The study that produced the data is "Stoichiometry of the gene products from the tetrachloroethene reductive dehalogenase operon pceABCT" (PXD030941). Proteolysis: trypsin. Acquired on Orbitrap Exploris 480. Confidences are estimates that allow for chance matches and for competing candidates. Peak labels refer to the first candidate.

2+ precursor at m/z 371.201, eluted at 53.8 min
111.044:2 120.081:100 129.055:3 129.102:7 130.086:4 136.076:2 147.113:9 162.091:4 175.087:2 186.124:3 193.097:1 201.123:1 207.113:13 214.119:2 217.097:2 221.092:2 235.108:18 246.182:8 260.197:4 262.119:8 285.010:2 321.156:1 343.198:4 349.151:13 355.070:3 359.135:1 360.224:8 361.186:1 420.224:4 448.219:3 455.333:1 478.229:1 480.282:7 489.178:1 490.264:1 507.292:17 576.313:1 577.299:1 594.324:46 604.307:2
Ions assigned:
120.08 imm(F)
129.10 y1-H2O
130.09 y1-NH3
136.08 imm(Y)
147.11 y1
193.10 internal YG-CO
221.09 internal YG
260.20 y2
262.12 b3
480.28 y4
Peptide: GGFYGLK
Confidence: 70%
Precursor neutral mass: 740.387 Da